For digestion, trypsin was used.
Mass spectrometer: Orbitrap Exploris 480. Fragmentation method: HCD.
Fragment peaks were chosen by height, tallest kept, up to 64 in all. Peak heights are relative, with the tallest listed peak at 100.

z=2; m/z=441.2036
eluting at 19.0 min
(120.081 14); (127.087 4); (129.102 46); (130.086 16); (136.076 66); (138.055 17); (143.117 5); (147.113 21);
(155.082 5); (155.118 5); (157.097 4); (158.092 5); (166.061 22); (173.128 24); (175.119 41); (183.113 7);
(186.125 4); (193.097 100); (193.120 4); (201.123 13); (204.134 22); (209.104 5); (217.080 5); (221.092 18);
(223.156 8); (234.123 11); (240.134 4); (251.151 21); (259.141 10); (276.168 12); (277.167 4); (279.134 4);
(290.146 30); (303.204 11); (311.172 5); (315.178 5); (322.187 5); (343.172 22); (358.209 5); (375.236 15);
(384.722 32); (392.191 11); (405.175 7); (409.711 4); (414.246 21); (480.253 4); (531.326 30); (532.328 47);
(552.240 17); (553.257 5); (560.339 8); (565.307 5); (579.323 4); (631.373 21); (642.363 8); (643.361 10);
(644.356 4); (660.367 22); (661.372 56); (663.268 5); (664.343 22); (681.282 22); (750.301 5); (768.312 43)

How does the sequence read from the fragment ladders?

The precursor ion (m/z 441.2036, charge 2+) has a neutral mass of 880.393 Da.

The y series goes from the C-terminus, and its starting value is water plus a proton (19.018):
y1 175.119: +156.101 = R
y2 290.146: +115.027 = D
y3 405.175: +115.029 = D
y4 552.240: +147.065 = F
y5 681.282: +129.042 = E
y6 768.312: +87.030 = S
MH+ minus the last y ion: 113.09 = L/I

Calculated mass 880.393 Da; matched peptide LSEFDDR. The mass differences alone cannot distinguish L from I.

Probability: 99%
Peak assignments:
175.119	y1
290.146	y2
405.175	y3
552.240	y4
681.282	y5
768.312	y6
201.123	b2
158.092	y1-NH3
663.268	y5-H2O
750.301	y6-H2O
183.113	b2-H2O
173.128	a2
120.081	imm F